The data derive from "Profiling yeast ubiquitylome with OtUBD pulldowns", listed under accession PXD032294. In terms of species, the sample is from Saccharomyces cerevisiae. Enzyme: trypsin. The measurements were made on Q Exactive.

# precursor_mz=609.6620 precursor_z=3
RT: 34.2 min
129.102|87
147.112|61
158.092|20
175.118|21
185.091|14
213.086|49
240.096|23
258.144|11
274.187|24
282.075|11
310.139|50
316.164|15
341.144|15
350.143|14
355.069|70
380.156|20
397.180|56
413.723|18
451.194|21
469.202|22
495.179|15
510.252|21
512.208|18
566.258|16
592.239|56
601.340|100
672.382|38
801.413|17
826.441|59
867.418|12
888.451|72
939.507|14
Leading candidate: KRPVDTEISEAPSNKR
Estimated probability: 0.90
Calculated mass: 1825.9646 Da | Error: -0.2 ppm | Intensity explained: 33% | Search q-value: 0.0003 | Organism: Saccharomyces cerevisiae | Stretches of unproven order: K1-E7, P12-K15
Annotated peaks:
y1+ +R	175.12
y5+	601.34
y6+ +A	672.38
y7+ +E	801.41
y8+ +S	888.45
b7+	826.44
b7++	413.72
y1-NH3+	158.09